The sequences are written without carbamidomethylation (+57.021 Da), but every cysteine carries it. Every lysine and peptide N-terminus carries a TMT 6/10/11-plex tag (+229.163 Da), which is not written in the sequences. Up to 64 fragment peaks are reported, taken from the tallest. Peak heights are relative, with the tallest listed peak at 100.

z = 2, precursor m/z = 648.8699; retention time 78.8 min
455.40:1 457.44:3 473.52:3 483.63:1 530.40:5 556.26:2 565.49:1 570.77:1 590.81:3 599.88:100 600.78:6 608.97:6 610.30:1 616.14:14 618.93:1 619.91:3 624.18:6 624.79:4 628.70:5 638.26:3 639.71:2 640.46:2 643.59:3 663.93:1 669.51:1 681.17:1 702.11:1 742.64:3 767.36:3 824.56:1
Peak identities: 473.52 y2 | 530.40 y3 | 643.59 y4 | 742.64 y5 | 767.36 b5 | 457.44 b3-H3PO4 | 556.26 b4-H3PO4 | 669.51 b5-H3PO4 | 599.88 precursor-H3PO4^2
Candidate sequences:
1. S(ph)ASVLGPK | possible, 55%
2. SAS(ph)VLGPK | possible, 40%
From protein: Voltage-dependent P/Q-type calcium channel subunit alpha-1A (Cacna1a, P97445)
Position in protein: 2076-2083
Organism: Mus musculus

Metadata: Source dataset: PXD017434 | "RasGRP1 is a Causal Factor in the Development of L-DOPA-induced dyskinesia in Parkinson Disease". Organism: Mus musculus. Conditions of this sample: material: striatum; treatment: L-DOPA; extract: phosphopeptide enrichment (Fe-NTA). The protein sample was treated with trypsin for digestion. Data were collected with CID fragmentation on Orbitrap Fusion. Fragments were measured at unit resolution, so match them within 0.5 m/z.